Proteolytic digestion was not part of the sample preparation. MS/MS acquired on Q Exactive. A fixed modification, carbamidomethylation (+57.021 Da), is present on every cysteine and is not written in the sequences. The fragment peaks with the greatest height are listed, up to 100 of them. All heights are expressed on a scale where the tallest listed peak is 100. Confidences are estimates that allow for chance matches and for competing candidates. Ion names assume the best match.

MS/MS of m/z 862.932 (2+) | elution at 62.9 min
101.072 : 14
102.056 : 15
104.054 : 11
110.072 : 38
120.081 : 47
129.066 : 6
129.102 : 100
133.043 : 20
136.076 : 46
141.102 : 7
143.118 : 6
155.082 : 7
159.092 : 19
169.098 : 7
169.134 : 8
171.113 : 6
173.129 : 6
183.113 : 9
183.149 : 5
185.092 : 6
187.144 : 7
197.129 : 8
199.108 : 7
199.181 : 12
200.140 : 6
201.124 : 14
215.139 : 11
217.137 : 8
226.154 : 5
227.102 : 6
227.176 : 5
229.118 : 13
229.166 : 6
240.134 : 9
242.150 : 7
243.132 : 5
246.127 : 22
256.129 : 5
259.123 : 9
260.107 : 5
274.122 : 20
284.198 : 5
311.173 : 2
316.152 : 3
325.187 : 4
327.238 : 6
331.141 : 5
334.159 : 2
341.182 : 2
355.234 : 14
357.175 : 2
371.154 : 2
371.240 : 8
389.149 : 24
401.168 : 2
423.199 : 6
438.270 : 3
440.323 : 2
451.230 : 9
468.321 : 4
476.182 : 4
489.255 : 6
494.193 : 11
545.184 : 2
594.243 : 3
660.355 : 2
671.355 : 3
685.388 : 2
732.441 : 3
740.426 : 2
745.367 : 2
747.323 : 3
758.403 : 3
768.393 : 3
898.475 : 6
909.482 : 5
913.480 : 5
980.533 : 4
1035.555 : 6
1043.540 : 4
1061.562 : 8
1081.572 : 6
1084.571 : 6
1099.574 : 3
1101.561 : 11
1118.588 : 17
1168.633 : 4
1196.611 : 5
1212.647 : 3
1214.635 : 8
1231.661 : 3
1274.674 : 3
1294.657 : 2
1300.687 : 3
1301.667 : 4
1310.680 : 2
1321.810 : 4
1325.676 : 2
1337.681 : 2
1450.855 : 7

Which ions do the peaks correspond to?
y3 +LDS (334.159) | y4 +C (494.193) | b2 +II (227.176) | b3 +G (284.198) | b4 +A (355.234) | b5 +I (468.321) | b10 (1061.562) | b11 +G (1118.588) | b12 +I (1231.661) | y3-H2O (316.152) | y4-H2O (476.182) | b11-NH3 (1101.561) | b12-NH3 (1214.635) | a2 (199.181) | a4 (327.238) | a5 (440.323) | Imm-C(cam) (133.043) | Imm-Y (136.076)

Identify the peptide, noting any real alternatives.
{"IIGAITNTNYGICLDS": "almost certain"}

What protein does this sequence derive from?
Colipase (Clps, Q9CQC2), residues 93 to 108.

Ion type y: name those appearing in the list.
y3 and y4.

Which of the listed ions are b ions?
b2, b3, b4, b5, b10, b11 and b12.